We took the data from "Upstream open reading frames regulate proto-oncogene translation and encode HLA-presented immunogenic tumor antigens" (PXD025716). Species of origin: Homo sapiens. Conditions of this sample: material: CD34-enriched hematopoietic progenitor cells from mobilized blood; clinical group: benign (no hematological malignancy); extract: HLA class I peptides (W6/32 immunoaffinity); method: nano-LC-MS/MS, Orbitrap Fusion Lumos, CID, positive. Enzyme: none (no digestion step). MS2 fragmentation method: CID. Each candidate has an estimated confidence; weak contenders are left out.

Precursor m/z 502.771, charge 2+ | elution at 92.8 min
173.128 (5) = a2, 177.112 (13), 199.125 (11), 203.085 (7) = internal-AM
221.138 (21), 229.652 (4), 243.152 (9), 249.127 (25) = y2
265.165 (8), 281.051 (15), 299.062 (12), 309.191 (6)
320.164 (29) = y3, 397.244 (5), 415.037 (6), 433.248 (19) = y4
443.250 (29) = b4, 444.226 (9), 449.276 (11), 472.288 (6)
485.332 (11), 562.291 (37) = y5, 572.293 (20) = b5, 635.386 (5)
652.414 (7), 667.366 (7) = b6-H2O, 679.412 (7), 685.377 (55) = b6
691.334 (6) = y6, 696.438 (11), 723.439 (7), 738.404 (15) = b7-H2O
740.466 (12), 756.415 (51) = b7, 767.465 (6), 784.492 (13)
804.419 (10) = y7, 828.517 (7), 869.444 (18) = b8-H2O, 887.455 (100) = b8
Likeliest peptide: SILEELAMV, almost certain, 99%
Mods: none
Calculated monoisotopic mass: 1003.5260 Da
Explained intensity: 66%
Cleavages seen: 7 of 8
From protein: RAS guanyl-releasing protein 2 (RASGRP2, Q7LDG7)
Protein positions: 339-347
Taxon: Homo sapiens
Neutral mass: 1003.527 Da
Order not fixed by the main ion series: S1-I2